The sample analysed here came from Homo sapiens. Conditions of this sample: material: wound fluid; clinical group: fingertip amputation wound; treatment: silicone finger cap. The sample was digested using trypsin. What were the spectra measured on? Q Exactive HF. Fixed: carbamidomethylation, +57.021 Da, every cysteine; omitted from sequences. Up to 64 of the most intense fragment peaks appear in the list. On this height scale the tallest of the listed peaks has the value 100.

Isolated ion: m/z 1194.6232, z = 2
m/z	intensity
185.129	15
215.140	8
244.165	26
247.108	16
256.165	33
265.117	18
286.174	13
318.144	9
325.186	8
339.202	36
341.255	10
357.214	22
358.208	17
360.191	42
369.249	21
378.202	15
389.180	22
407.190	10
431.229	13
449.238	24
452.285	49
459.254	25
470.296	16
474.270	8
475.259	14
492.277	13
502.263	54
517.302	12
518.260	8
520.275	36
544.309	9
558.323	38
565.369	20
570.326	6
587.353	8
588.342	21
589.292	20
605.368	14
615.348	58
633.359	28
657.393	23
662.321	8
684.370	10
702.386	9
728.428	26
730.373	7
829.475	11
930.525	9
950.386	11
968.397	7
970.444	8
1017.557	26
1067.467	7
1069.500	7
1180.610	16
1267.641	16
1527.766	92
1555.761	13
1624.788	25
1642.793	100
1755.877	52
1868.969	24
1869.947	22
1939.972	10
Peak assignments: 244.165 y2 +PK | 358.208 y3 +N | 459.254 y4 +T | 558.323 y5 +V | 657.393 y6 +V | 728.428 y7 +A | 829.475 y8 +T | 930.525 y9 +T | 1017.557 y10 +S | 1180.610 y11 +Y | 1267.641 y12 +S | 1527.766 y14 +PY | 1642.793 y15 +S[Formyl] | 1755.877 y16 +L | 1868.969 y17 +L | 265.117 b2 +YT | 378.202 b3 +I | 449.238 b4 +A | 520.275 b5 +A | 633.359 b6 +L | 1624.788 y15-H2O | 247.108 b2-H2O | 360.191 b3-H2O | 431.229 b4-H2O | 502.263 b5-H2O | 615.348 b6-H2O | 492.277 a5 | 605.368 a6 | 185.129 int. IA | 215.140 int. TI | 256.165 int. IAA | 286.174 int. TIA | 357.214 int. TIAA | 369.249 int. IAAL
Matches: {"YTIAALLS[Formyl]PYSYSTTAVVTNPK": "90%"}
Molecular formula: C110H170N24O35
Theoretical neutral mass: 2387.2260 Da
Error: +2.4 ppm
Order not shown by the fragments: Y1-T2, P9-Y10, P21-K22